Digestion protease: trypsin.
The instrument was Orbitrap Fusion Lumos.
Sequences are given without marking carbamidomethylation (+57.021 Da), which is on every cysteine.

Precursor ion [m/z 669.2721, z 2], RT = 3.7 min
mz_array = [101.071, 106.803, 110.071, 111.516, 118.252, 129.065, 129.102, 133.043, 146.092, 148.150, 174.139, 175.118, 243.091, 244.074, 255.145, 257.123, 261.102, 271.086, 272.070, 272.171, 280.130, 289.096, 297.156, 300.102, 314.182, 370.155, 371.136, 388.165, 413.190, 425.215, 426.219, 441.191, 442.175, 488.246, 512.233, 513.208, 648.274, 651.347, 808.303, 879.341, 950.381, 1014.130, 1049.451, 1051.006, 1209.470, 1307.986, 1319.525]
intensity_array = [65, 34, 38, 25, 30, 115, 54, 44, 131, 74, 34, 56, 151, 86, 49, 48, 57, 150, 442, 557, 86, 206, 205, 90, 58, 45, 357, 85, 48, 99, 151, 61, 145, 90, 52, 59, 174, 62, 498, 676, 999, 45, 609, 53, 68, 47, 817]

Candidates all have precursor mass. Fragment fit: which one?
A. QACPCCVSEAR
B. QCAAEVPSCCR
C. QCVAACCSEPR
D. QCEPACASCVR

The answer is C. Matching b and y ions: 3 for A, 4 for B, 11 for C and 4 for D.

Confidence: almost certain
Assignments: 101.071 a1, 133.043 imm C(cam), 175.118 y1, 255.145 y2-NH3, 261.102 a2, 271.086 b2-H2O, 272.070 b2-NH3, 272.171 y2, 289.096 b2, 370.155 b3-H2O, 371.136 b3-NH3, 388.165 b3, 441.191 b4-H2O, 442.175 b4-NH3, 488.246 y4, 512.233 b5-H2O, 513.208 b5-NH3, 648.274 y5, 808.303 y6, 879.341 y7, 950.381 y8, 1049.451 y9, 1209.470 y10